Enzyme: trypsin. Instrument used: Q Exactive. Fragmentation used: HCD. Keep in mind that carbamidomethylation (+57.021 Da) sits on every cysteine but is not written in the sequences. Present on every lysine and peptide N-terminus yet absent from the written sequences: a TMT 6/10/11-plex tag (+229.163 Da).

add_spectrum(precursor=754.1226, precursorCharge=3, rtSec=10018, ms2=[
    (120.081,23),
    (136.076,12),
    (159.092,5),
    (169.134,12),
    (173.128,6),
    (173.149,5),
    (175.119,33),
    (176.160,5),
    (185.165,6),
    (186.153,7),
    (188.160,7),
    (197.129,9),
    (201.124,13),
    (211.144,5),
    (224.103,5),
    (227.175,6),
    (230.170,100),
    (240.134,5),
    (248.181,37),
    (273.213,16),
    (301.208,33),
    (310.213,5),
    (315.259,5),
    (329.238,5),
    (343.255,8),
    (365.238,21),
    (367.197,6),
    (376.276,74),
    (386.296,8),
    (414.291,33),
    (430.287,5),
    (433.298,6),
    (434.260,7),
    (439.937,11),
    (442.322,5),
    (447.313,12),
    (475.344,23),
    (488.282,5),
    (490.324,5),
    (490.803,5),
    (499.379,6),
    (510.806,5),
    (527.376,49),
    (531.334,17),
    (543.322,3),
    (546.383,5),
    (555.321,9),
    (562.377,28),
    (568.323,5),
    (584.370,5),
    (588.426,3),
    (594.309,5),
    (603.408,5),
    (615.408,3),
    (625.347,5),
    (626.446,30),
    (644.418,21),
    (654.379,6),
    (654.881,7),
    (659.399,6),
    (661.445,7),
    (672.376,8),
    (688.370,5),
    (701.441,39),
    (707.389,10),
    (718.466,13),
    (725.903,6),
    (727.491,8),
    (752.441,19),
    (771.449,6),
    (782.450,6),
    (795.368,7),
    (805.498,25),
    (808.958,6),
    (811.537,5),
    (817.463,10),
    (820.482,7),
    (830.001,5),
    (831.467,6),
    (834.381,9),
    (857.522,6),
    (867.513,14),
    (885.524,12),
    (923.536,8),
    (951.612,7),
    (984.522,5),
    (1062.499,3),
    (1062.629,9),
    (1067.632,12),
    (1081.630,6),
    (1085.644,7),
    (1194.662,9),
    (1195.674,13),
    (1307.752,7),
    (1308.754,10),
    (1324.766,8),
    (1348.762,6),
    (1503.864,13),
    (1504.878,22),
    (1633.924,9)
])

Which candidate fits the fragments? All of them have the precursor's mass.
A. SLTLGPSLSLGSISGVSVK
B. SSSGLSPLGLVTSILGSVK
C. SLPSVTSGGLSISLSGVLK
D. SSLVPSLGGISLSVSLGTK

A: SLTLGPSLSLGSISGVSVK. Matched b and y ion counts: 13 for A, 3 for B, 4 for C and 1 for D.

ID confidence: firm
Peak identities:
230.17  tag ion
376.28  y1
701.44  b5
562.38  y3
805.50  y6
475.34  y2
644.42  b4
531.33  b3
867.51  b7-H2O
718.47  y5
1067.63  b9-H2O
885.52  b7
1062.63  y9
1324.77  b12-H2O
661.45  y4
1085.64  b9
430.29  b2